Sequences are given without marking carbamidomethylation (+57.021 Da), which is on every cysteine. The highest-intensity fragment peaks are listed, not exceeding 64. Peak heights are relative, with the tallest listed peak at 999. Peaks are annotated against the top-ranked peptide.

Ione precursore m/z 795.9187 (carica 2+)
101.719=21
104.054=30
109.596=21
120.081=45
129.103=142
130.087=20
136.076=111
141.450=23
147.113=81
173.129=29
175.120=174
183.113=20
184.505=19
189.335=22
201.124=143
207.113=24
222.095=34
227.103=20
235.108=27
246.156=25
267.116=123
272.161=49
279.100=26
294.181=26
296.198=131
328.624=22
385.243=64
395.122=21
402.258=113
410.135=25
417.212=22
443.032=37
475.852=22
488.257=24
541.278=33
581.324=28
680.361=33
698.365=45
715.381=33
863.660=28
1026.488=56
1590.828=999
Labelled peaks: y1 +R (175.120) | y3 +AR (402.258) | y6 +PTD (715.381) | b2 +IS (201.124) | b4 +LA (385.243) | y6-NH3 (698.365) | y10-NH3 (1026.488) | b2-H2O (183.113) | b3-H2O (296.198) | a2 (173.129) | precursor (1590.828) | internal-SLA (272.161) | internal-PTDAR (541.278) | imm. Y (136.076)
Top hit: ISLAYAAGEPTDARR - fairly high
PTMs: none
Elemental formula: C68H111N21O23
Monoisotopic mass: 1589.8162 Da
Precursor mass error: +4.2 ppm
Bonds covered: 5 of 14
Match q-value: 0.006
Protein: 2-hydroxyacyl-CoA dehydratase subunit D (fldB, A0A0B7GS50)
Neutral mass: 1589.823 Da

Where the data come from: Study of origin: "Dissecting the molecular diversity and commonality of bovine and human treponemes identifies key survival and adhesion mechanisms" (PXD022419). Experimental condition: material: cell pellet. The peptides result from digestion with trypsin. Data were collected on Q Exactive.